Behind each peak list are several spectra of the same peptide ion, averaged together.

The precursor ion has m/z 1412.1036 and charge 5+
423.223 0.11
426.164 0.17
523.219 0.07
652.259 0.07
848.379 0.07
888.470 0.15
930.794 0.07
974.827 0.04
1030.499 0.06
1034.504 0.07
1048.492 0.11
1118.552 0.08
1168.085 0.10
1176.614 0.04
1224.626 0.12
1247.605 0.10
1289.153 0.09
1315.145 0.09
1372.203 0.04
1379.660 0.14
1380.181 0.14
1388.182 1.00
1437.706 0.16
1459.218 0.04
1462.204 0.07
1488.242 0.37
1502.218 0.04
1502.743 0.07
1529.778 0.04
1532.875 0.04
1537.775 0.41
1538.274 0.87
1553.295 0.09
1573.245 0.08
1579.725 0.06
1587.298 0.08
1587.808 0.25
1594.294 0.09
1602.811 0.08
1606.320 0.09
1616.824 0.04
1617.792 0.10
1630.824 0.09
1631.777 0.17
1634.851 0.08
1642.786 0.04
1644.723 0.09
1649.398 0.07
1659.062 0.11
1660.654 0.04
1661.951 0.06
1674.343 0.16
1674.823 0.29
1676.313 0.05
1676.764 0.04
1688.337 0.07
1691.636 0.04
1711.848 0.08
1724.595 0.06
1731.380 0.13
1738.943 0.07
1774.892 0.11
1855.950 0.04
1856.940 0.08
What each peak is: y8 = 888.47 | y11+++ +NHK = 423.22 | y25++ = 1388.18 | y26++ +V = 1437.71 | y27++ +T = 1488.24 | y28++ +V = 1537.78 | y29++ +V = 1587.30 | y30++ +S = 1630.82 | y31++ +S = 1674.34 | b3 +DYF = 426.16 | b4 +P = 523.22 | b5 +E = 652.26 | b7 +PV = 848.38 | b9 +TV = 1048.49 | y25-NH3++ = 1379.66 | y25-NH3++ iso1 = 1380.18 | y28++ iso1 = 1538.27 | y29++ iso1 = 1587.81 | y31++ iso1 = 1674.82
Interpretation: DYFPEPVTVSWNSGALTSGVHTFPAVLQ[+0.9840]SSGLYSLSSVVTVPSSSLGTQTYIC[+57.0215]NVNHKPSNTKVDK
Posterior probability: 30%
Not ruled out: DYFPEPVTVSWN[+0.9840]SGALTSGVHTFPAVLQSSGLYSLSSVVTVPSSSLGTQTYIC[+57.0215]NVNHKPSNTKVDK 30%
Positional isomers that this scan does not fully resolve.

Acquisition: Precursors were fragmented using HCD.